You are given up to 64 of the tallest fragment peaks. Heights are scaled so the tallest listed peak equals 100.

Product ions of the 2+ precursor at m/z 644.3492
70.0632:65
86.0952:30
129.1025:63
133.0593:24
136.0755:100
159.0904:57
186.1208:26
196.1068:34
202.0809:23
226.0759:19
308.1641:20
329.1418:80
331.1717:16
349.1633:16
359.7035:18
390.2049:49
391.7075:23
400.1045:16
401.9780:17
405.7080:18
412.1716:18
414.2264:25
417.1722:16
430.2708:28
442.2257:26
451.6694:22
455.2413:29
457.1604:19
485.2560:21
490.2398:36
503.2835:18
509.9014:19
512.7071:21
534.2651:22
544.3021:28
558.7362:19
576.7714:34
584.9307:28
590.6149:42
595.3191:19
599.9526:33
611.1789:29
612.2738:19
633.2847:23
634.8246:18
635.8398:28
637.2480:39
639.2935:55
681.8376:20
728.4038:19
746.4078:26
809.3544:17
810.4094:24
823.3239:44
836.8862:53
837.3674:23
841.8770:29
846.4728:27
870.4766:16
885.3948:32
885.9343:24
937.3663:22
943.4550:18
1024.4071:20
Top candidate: not identified
Observed mass: 1286.684 Da

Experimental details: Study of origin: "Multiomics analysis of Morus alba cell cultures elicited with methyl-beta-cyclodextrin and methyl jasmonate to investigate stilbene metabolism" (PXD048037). The sample is from Morus alba. Sample conditions: material: suspension culture cells; extract: total protein, phenol extraction, tryptic digest; time: 72 h. The protein sample was treated with trypsin for digestion. The mass spectrometer used was 6550 iFunnel Q-TOF LC/MS, with CID as the fragmentation method.